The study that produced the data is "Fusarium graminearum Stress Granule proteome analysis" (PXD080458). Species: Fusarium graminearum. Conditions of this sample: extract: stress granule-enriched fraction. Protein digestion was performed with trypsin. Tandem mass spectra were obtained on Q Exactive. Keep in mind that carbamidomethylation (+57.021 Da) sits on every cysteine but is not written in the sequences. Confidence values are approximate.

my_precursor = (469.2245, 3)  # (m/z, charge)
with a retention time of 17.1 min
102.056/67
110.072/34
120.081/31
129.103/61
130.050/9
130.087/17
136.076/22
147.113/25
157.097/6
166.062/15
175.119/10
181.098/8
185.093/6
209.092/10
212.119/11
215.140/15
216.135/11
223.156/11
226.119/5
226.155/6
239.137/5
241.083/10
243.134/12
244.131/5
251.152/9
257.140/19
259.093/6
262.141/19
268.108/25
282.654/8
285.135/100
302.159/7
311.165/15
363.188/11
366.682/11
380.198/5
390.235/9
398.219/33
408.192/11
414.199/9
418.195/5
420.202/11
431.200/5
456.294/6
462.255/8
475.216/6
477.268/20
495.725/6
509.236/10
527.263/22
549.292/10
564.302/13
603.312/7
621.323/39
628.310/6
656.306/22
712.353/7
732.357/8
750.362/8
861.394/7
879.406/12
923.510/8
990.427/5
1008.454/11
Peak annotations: 147.113 y1, 262.141 y2, 390.235 y3, 477.268 y4, 239.137 y4++, 564.302 y5, 282.654 y5++, 621.323 y6, 311.165 y6++, 750.362 y7, 879.406 y8, 1008.454 y9, 420.202 y11+++, 285.135 b2, 398.219 b3, 527.263 b4, 656.306 b5, 129.103 y1-H2O, 130.087 y1-NH3, 244.131 y2-H2O, 603.312 y6-H2O, 302.159 y6-H2O++, 732.357 y7-H2O, 366.682 y7-H2O++, 861.394 y8-H2O, 431.200 y8-H2O++, 495.725 y9-H2O++, 257.140 a2, 628.310 a5, 215.140 int IE-CO, 216.135 int SK, 223.156 int HI-CO, 241.083 int EE-H2O, 243.134 int IE, 251.152 int HI, 259.093 int EE, 418.195 int SSKD, 509.236 int HIEE, 102.056 immonium E, 110.072 immonium H, 120.081 immonium F
Ranked matches:
- FHIEEEGSSKDK 0.99
Modified residues: none; Bonds covered: 11 of 11; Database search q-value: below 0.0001; Residues the ladder does not order: none